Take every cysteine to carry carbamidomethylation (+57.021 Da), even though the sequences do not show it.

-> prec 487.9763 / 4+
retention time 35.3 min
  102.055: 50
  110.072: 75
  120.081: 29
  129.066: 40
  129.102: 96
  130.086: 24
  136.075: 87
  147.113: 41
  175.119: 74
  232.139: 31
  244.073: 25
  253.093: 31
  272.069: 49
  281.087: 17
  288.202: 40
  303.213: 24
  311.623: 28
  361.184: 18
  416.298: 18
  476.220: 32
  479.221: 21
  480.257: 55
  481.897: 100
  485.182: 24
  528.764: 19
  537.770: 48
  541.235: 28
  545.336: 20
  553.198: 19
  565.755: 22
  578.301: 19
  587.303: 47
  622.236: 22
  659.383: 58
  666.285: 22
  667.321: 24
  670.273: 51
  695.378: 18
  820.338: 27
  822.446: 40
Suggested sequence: EGSREELEAKEENSEGR
P(correct): 0.90
Mods: none; Formula: C76H125N25O35; Precursor mass error: -0.5 ppm; Share of listed intensity explained: 20%; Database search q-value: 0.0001; Residues the ladder does not order: E1-K10, E11-S14
Interpreted peaks: 175.119 = y1 +R, 232.139 = y2 +G, 361.184 = y3 +E, 820.338 = y7, 565.755 = y10-H2O++, 541.235 = b5-H2O, 670.273 = b6-H2O, 102.055 = a1
Likely interfering peptide: QCVDHYNEIKR/3 at m/z 487.90, with 303.213 = y2, 416.298 = y3, 545.336 = y4, 659.383 = y5, 822.446 = y6

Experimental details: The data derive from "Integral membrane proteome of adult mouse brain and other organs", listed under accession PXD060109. The origin of the sample is Mus musculus. Experimental condition: genotype: wild type; material: spleen; extract: integral membrane fraction (carbonate-extracted); time: adult. Digested with trypsin.